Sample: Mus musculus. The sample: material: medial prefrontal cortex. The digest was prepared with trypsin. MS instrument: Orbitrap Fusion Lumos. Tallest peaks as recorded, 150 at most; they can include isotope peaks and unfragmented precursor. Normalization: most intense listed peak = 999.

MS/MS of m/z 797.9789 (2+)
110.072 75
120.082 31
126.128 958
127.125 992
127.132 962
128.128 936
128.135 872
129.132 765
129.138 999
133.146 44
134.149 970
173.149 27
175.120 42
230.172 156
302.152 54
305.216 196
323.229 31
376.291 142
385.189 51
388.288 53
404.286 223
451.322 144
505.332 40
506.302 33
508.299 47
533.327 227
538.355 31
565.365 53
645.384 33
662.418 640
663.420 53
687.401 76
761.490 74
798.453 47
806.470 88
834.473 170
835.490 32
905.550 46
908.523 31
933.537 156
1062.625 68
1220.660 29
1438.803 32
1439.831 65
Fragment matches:
129.138  reporter
127.125  reporter
134.149  reporter
127.132  reporter
126.128  reporter
128.128  reporter
128.135  reporter
129.132  reporter
662.418  y3
533.327  b2
404.286  b1
305.216  tag ion
834.473  b5
933.537  b6
451.322  y1
376.291  a1
687.401  b4
761.490  y4
1062.625  y7
302.152  int(PGF)
565.365  y2
663.420  y3 M+1
905.550  a6
133.146  reporter
505.332  a2
645.384  y3-NH3
120.082  immonium F
Possible identities:
1) (tmtpro)-VEPGFVPNK(tmtpro) - 99%
Monoisotopic mass: 1593.9376 Da
Mass error: +3.6 ppm
Cleavages seen: 7 of 8
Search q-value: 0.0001
From protein: Serine/threonine-protein kinase 32C (Stk32c, Q8QZV4)
Position in protein: 367-375
Observed mass: 1593.943 Da
Stretches of unproven order: P3-G4